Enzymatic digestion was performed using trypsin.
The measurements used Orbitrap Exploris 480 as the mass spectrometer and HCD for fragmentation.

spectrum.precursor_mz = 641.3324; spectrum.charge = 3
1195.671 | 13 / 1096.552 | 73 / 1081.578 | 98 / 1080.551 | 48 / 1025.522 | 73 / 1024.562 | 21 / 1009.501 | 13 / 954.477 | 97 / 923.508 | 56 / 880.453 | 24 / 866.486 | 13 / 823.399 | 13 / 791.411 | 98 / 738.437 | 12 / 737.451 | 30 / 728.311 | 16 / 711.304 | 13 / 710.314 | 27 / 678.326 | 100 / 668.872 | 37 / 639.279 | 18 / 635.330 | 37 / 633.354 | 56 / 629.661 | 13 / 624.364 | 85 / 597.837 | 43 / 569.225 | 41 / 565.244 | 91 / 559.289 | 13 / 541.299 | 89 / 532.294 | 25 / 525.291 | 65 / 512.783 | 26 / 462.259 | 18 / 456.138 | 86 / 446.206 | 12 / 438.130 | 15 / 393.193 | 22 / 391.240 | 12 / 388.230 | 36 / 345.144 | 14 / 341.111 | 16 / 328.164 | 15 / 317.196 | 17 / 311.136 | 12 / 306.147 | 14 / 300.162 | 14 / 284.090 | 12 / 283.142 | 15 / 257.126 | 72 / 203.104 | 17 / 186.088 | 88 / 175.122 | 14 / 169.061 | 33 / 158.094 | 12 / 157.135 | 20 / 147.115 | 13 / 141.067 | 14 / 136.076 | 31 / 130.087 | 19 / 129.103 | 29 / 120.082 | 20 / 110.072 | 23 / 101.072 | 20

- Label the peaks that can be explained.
  175.122,y_1 +R
317.196,y_3 +AA
388.230,y_4 +A
525.291,y_5 +H
624.364,y_6 +V
737.451,y_7 +I
866.486,y_8 +E
923.508,y_9 +G
462.259,y_9(2+)
1024.562,y_10 +T
512.783,y_10(2+)
1081.578,y_11 +G
541.299,y_11(2+)
597.837,y_12(2+) +I
633.354,y_13(2+) +A
668.872,y_14(2+) +A
186.088,b_2 +QG
300.162,y_3-NH3
532.294,y_11-H2O(2+)
169.061,b_2-NH3
284.090,b_3-NH3
341.111,b_4-NH3
456.138,b_5-NH3
569.225,b_6-NH3
639.279,b_7-H2O
710.314,b_8-H2O
711.304,b_8-NH3
823.399,b_9-H2O
101.072,a_1
158.094,a_2
635.330,prec-H2O(3+)
345.144,int(GTGE)
110.072,imm. H

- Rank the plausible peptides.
  1. QGDGDLAAIGTGEIVHAAAR [99%]

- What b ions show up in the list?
  b2.

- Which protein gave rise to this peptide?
  2-oxoglutarate oxidoreductase (GFC01_07300, A0A6N7IRG1, Desulfofundulus thermobenzoicus), residues 93 to 112 (other genes whose proteins hold it: 1).

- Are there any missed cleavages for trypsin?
  None were missed.